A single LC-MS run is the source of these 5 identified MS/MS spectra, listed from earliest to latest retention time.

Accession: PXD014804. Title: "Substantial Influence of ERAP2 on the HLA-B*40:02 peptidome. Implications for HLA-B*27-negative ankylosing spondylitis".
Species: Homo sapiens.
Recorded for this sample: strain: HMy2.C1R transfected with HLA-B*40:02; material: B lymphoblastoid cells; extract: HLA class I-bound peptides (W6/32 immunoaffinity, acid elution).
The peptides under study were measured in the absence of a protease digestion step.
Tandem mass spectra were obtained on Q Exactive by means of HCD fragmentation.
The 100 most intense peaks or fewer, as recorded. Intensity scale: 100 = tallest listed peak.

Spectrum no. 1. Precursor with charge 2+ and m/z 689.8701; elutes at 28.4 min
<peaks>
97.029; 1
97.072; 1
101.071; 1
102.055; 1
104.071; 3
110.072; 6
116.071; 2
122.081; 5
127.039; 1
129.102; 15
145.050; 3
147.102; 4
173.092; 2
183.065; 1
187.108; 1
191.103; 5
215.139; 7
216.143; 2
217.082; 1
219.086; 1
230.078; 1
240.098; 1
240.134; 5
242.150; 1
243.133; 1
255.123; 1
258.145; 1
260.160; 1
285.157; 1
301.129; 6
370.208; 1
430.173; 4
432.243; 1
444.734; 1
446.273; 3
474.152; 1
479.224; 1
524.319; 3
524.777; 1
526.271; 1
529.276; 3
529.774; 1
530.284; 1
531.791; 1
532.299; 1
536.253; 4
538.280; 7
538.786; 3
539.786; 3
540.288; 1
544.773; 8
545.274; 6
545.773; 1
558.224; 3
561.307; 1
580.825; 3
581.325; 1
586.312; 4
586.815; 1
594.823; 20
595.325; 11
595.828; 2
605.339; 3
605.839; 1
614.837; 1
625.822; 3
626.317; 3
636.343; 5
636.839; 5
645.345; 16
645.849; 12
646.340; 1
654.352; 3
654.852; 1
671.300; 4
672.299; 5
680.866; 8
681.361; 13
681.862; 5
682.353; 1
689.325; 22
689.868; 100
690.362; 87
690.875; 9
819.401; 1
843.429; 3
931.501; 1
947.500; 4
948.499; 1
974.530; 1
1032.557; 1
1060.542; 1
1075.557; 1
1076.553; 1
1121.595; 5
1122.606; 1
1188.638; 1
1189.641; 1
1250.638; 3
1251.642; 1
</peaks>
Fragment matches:
* 689.868 = parent++
* 594.823 = b9++
* 645.345 = b10++
* 681.361 = parent-NH3++
* 645.849 = b10++ isotope
* 595.325 = b9++ isotope
* 680.866 = parent-H2O++
* 538.280 = b8++
* 215.139 = internal LT
* 681.862 = parent-NH3++ isotope
* 636.343 = b10-H2O++
* 191.103 = y2
* 240.134 = b2-H2O
* 1121.595 = y9
* 636.839 = b10-H2O++ isotope
* 947.500 = b7
* 586.312 = b9-NH3++
* 529.276 = b8-H2O++
* 625.822 = y10++
* 1250.638 = y10
* 538.786 = b8++ isotope
* 173.092 = y2-H2O
* 216.143 = internal LT isotope
* 595.828 = b9++ 2nd isotope
* 101.071 = Q immonium
* 819.401 = b6
* 529.774 = b8-H2O++ isotope
* 1251.642 = y10 isotope
* 1188.638 = b9
* 1075.557 = b8
* 258.145 = b2
* 561.307 = y9++
* 974.530 = y8
* 1122.606 = y9 isotope
* 102.055 = E immonium
* 432.243 = y4
* 242.150 = internal QL
* 586.815 = b9-NH3++ isotope
* 1189.641 = b9 isotope
* 1076.553 = b8 isotope
* 948.499 = b7 isotope
Sequences that fit:
1. KEFEREKQLTA, probability 99%

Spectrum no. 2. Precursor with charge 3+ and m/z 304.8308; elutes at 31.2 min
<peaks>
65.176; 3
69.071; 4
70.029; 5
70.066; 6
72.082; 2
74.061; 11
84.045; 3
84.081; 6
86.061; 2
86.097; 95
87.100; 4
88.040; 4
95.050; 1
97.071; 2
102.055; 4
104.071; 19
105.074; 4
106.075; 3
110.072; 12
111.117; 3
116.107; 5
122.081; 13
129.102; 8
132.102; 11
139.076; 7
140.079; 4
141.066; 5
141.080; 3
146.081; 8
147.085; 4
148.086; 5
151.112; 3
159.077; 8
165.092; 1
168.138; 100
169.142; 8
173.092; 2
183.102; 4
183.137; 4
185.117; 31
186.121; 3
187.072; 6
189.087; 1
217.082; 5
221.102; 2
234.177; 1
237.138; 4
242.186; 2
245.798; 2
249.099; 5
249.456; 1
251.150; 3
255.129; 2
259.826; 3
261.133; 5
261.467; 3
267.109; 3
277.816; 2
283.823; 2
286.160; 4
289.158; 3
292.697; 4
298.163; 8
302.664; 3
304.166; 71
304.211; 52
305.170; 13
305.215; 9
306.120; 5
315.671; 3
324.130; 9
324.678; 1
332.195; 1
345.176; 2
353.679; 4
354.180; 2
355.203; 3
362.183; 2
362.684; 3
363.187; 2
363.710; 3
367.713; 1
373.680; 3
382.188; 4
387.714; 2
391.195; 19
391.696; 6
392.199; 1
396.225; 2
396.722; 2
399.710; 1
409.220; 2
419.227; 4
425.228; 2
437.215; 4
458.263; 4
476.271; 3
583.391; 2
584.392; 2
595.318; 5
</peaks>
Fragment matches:
* 86.097 = L/I immonium
* 391.195 = b7++
* 110.072 = H immonium
* 74.061 = T immonium
* 132.102 = y1
* 324.130 = b3
* 159.077 = a2
* 391.696 = b7++ isotope
* 84.081 = K-NH3 immonium
* 187.072 = b2
* 88.040 = D immonium
* 437.215 = b4
* 382.188 = b7-H2O++
* 87.100 = L/I immonium isotope
* 102.055 = E immonium
* 419.227 = y7-H2O++
* 458.263 = y4-H2O
* 363.710 = y6++
* 476.271 = y4
* 84.045 = E-H2O immonium
* 345.176 = internal KTD
* 409.220 = a4
* 324.678 = b6-H2O++
* 392.199 = b7++ 2nd isotope
Sequences that fit:
1. GEHLKTDL, probability 98%

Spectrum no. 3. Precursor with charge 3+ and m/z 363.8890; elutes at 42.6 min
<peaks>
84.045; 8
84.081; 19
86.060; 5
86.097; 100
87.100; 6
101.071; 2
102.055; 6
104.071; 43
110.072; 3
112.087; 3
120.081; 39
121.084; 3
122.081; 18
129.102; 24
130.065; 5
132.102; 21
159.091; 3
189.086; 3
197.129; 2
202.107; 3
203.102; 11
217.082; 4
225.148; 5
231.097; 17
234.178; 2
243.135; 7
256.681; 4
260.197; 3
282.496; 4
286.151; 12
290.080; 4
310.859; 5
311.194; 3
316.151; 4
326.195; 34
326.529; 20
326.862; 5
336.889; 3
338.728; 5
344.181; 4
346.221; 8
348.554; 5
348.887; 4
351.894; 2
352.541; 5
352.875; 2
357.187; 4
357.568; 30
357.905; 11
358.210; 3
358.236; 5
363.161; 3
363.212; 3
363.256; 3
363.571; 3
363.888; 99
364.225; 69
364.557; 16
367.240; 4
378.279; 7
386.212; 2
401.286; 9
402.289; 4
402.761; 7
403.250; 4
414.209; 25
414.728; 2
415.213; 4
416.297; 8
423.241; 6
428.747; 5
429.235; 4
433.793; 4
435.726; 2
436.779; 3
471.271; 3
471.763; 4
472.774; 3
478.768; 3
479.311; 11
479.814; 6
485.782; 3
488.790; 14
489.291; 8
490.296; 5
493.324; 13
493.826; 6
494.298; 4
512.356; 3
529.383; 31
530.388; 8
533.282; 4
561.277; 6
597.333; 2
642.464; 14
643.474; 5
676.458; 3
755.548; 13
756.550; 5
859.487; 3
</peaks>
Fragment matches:
* 86.097 = L/I immonium
* 363.888 = parent+++
* 364.225 = parent+++ isotope
* 120.081 = F immonium
* 529.383 = y4
* 414.209 = b4
* 132.102 = y1
* 84.081 = K-NH3 immonium
* 364.557 = parent+++ 2nd isotope
* 286.151 = b2
* 401.286 = y3
* 530.388 = y4 isotope
* 489.291 = internal GFKR
* 84.045 = E-H2O immonium
* 402.761 = y7++
* 561.277 = b5
* 423.241 = b7++
* 102.055 = E immonium
* 87.100 = L/I immonium isotope
* 338.728 = y5++
* 490.296 = internal GFKR isotope
* 533.282 = a5
* 367.240 = y6++
* 357.187 = b3
* 415.213 = b4 isotope
* 402.289 = y3 isotope
* 256.681 = y4-NH3++
* 512.356 = y4-NH3
* 471.271 = b8-NH3++
* 112.087 = R-NH3 immonium
* 358.210 = parent-NH3+++
* 121.084 = F immonium isotope
* 414.728 = b7-NH3++
* 386.212 = a4
Sequences that fit:
1. REAGFKRLL, probability 99%

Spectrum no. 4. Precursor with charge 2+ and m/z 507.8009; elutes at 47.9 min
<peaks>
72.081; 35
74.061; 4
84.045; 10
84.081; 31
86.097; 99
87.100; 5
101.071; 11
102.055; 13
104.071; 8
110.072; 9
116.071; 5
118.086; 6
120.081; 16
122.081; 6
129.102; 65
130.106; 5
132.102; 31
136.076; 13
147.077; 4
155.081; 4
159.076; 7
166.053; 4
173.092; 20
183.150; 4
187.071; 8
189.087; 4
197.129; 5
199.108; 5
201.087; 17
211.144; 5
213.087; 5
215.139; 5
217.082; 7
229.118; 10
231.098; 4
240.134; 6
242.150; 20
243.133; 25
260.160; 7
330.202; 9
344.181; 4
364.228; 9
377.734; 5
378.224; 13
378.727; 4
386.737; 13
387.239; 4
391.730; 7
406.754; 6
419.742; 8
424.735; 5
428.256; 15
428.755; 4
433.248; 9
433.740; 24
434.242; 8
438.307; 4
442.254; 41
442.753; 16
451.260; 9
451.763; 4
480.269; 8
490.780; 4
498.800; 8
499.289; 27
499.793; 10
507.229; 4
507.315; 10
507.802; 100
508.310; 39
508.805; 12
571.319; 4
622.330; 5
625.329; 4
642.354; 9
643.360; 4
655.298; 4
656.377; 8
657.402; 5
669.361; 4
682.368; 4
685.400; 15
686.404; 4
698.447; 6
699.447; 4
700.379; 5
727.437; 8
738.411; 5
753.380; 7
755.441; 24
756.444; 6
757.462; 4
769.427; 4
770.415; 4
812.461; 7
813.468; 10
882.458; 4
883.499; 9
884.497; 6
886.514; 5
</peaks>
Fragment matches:
* 507.802 = parent++
* 86.097 = L/I immonium
* 442.254 = b7++
* 72.081 = V immonium
* 84.081 = K-NH3 immonium
* 132.102 = y1
* 499.289 = parent-NH3++
* 243.133 = y2-NH3
* 755.441 = b6
* 433.740 = b7-NH3++
* 242.150 = y2-H2O
* 442.753 = b7++ isotope
* 102.055 = E immonium
* 378.224 = b6++
* 101.071 = Q immonium
* 499.793 = parent-NH3++ isotope
* 84.045 = E-H2O immonium
* 642.354 = b5
* 433.248 = b7-H2O++
* 883.499 = b7
* 498.800 = parent-H2O++
* 434.242 = b7-NH3++ isotope
* 260.160 = y2
* 756.444 = b6 isotope
* 240.134 = b2-H2O
* 884.497 = b7 isotope
* 87.100 = L/I immonium isotope
* 738.411 = b6-NH3
* 625.329 = b5-NH3
* 643.360 = b5 isotope
* 757.462 = y6
* 378.727 = b6++ isotope
Sequences that fit:
1. KEREVLQL, probability 98%

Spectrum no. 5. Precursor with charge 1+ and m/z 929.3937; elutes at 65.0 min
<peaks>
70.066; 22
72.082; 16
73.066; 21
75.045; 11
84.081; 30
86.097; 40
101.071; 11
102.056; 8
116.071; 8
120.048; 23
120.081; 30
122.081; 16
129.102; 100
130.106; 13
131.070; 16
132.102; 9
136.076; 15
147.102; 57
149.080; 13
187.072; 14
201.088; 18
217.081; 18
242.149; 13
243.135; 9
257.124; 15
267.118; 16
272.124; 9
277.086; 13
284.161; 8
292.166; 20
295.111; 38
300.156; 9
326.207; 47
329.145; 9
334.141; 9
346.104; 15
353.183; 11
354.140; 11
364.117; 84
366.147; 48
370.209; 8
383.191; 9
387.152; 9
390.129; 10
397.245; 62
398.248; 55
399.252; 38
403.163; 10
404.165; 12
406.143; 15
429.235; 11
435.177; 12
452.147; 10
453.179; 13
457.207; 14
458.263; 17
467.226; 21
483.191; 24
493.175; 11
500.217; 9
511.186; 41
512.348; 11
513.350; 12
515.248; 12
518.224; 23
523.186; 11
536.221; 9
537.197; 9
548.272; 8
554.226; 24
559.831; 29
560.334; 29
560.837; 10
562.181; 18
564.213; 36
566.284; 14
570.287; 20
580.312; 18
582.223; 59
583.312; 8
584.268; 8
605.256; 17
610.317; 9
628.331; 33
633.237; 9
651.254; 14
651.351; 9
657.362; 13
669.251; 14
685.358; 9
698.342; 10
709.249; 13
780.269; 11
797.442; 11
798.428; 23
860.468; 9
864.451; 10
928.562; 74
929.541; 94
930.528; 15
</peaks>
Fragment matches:
* 364.117 = b3
* 582.223 = b5
* 366.147 = internal M[Oxidation]FA
* 511.186 = b4
* 86.097 = L/I immonium
* 564.213 = b5-H2O
* 120.081 = F immonium
* 483.191 = a4
* 554.226 = a5
* 518.224 = b5-CH4SO
* 217.081 = b2
* 605.256 = b6-CH4SO
* 669.251 = b6
* 566.284 = y5
* 453.179 = internal M[Oxidation]FAS
* 493.175 = b4-H2O
* 243.135 = y2-H2O
* 132.102 = y1
* 102.056 = E immonium
* 548.272 = y5-H2O
Sequences that fit:
1. SEM[Oxidation]FASEL, probability 99%